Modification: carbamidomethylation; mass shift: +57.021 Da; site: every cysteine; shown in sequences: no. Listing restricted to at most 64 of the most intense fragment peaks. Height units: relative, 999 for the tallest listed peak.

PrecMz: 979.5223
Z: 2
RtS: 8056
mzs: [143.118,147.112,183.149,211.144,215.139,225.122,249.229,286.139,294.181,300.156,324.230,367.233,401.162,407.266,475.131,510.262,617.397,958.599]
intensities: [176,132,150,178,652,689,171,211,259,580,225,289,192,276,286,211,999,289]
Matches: {"ELGLDDEDIIDLPILFK": "90%"}
Modifications: none
Chemical formula: C90H144N18O30
Calculated mass: 1957.0296 Da
Mass error: +0.2 ppm
Share of listed intensity explained: 86%
Bonds covered: 6 of 16
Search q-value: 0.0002
Precursor neutral mass: 1957.030 Da
Stretches of unproven order: E1-G3, L4-I9, I10-L12, P13-I14
Assigned peaks: 147.112 y1, 183.149 internal LP-CO, 211.144 internal LP, 215.139 a2, 225.122 b2-H2O, 286.139 internal GLD, 294.181 y2, 300.156 b3, 324.230 internal LPI, 407.266 y3, 475.131 internal DDED, 510.262 b5-H2O, 617.397 y5, 958.599 y8

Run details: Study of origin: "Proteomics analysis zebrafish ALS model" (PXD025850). The sample material stems from Danio rerio. Larvae lysed, TCA/acetone precipitation, urea, DTT reduction, iodoacetamide alkylation, trypsin digestion, C18 ZipTip cleanup; Easy-nLC II nanoLC on C18 column coupled to Q Exactive, data-dependent top17, 140 min gradient. Sample conditions: material: whole larvae; time: 6 days post fertilization. Protein digestion was performed with trypsin. The mass spectrometer was Q Exactive.